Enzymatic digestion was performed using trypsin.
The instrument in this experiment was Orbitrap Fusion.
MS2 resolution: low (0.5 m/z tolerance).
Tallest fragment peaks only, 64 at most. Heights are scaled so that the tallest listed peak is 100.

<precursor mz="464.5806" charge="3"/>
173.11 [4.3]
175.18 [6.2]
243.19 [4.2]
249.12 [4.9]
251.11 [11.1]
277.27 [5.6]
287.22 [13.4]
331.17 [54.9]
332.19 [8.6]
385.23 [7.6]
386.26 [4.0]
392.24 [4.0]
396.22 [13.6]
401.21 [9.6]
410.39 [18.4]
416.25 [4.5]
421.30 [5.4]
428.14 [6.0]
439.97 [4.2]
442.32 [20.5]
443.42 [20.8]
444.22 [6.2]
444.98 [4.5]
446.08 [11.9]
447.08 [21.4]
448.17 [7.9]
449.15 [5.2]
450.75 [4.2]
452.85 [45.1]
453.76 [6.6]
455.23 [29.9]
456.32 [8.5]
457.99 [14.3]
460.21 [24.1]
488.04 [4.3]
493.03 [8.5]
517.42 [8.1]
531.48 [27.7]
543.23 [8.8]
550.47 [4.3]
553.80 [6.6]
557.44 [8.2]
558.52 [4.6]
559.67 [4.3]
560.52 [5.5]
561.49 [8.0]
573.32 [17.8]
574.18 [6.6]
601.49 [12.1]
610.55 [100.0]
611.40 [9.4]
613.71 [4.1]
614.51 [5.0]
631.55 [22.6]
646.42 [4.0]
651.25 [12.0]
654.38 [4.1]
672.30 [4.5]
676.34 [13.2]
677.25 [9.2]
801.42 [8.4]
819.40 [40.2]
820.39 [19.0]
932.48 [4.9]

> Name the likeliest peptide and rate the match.
- TAIRDDFIEGVR	99%

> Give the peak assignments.
y10++ 610.55
y3 331.17
b7 819.40
b9++ 531.48
y4 460.21
b4 442.32
b7 M+1 820.39
b7++ 410.39
y5 573.32
y5++ 287.22
y10-H2O++ 601.49
b7-H2O++ or y10-H2O+++ 401.21
b7-H2O 801.42
b5 557.44
y5 M+1 574.18
y9++ 553.80
y1 175.18
b8 932.48
b6 672.30
b2 173.11

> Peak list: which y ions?
y1, y3, y4, y5, y9 and y10.

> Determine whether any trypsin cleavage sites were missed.
1 missed: after R4.

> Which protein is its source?
3-hydroxyisobutyryl-CoA hydrolase (KP509_05G060800, A0A8T2UTW4), residues 344 to 355.

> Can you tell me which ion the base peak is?
For m/z 610.55, the assignment is y10++: the last 10 residues (IRDDFIEGVR), charge 2+.